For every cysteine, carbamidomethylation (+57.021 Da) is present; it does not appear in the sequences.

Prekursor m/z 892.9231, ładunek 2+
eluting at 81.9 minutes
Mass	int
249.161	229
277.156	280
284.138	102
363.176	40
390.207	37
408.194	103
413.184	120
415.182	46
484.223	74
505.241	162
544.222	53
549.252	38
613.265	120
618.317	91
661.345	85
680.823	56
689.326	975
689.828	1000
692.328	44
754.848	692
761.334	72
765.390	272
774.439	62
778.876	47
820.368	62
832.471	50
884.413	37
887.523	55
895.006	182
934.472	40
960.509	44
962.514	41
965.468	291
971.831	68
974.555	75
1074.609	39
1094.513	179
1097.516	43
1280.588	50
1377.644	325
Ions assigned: y3 = 390.21 | y5 = 618.32 | y6 = 765.39 | y8 = 965.47 | y9 = 1094.51 | y11 = 1377.64 | y11++ = 689.33 | y12++ = 754.85 | b2 = 277.16 | b3 = 408.19 | b4 = 505.24 | b6 = 820.37 | b10 = 1280.59 | y11-NH3++ = 680.82 | a2 = 249.16 | prec-NH3++ = 884.41 | PW internal = 284.14 | PWE internal = 413.18 | MPW internal = 415.18 | MPWE internal = 544.22 | PWEAE internal = 613.27 | y11++ isotope = 689.83
Proposed peptides:
#1 YIMPWEAEFIDSQR | 99%
Mods: none
Explained intensity: 83%
Bonds covered: 9 of 13
Stretches of unproven order: Y1-I2, A7-E8, S12-R14

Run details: Organism of origin: Adineta vaga. Sample conditions: material: whole animal soluble protein extract. enzyme=trypsin. Instrument of acquisition: timsTOF Pro.